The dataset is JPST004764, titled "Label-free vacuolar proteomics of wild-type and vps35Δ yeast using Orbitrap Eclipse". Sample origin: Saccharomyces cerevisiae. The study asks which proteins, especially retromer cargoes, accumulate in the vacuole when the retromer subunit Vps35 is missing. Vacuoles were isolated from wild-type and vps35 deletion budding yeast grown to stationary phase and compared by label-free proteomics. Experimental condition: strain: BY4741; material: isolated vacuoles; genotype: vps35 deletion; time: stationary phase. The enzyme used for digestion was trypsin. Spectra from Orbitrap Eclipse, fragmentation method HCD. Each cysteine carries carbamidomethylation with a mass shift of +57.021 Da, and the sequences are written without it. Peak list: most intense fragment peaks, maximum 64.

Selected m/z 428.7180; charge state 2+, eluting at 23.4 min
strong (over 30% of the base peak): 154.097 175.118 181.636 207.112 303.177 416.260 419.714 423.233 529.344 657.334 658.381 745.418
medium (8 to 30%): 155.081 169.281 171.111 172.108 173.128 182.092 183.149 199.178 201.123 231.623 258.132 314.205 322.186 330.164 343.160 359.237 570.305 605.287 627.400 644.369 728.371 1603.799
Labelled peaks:
a2: 172.108
y1: 175.118
b2-H2O: 182.092
y2: 322.186
prec-H2O 2+: 419.714
y3: 423.233
y4: 570.305
y5: 657.334
y6: 728.371
Proposed sequence: QASFTFR
Probability: 99%
Close rivals: n/a
PTMs: none
Molecular formula: C39H57N11O11
Cleavages seen: 6 of 6
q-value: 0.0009
Protein's organism: Saccharomyces cerevisiae
Order not shown by the fragments: none